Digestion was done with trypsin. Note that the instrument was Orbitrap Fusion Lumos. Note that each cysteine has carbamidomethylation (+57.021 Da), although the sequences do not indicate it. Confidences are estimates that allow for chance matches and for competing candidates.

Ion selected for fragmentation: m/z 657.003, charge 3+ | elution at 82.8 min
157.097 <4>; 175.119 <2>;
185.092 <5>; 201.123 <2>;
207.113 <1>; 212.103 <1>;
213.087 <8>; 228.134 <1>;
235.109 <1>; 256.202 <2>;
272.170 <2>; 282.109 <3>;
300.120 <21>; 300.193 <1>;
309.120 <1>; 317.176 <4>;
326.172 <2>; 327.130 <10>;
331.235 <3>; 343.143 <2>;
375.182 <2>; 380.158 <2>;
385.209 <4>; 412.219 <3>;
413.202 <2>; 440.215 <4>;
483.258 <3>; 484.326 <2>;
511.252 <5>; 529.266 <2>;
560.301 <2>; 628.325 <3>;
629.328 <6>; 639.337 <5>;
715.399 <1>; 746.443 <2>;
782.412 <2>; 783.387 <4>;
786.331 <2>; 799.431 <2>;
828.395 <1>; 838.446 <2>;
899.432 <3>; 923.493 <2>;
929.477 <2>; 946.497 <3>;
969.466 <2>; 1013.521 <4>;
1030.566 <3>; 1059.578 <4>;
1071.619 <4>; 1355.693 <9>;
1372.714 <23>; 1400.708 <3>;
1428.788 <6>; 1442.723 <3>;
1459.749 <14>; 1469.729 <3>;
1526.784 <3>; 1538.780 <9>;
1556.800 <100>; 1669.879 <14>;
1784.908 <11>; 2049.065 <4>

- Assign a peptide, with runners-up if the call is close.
  SPDLPSPSELFHAYRPR - 99%

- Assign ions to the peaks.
  157.097 (a2), 175.119 (y1), 185.092 (b2), 207.113 (AY-28 internal), 213.087 (PD internal), 235.109 (AY internal), 272.170 (y2), 282.109 (b3-18), 300.120 (b3), 326.172 (PDL internal), 385.209 (a4), 413.202 (b4), 629.328 (y10-18^2+), 782.412 (y6-17), 799.431 (y6), 929.477 (y7-17), 946.497 (y7), 1059.578 (y8), 1355.693 (y11-17), 1372.714 (y11), 1442.723 (y12-17), 1459.749 (y12), 1538.780 (y13-18), 1556.800 (y13), 1669.879 (y14), 1784.908 (y15)

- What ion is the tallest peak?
  The signal at m/z 1556.800 is annotated y13: the last 13 residues (PSPSELFHAYRPR), charge 1+.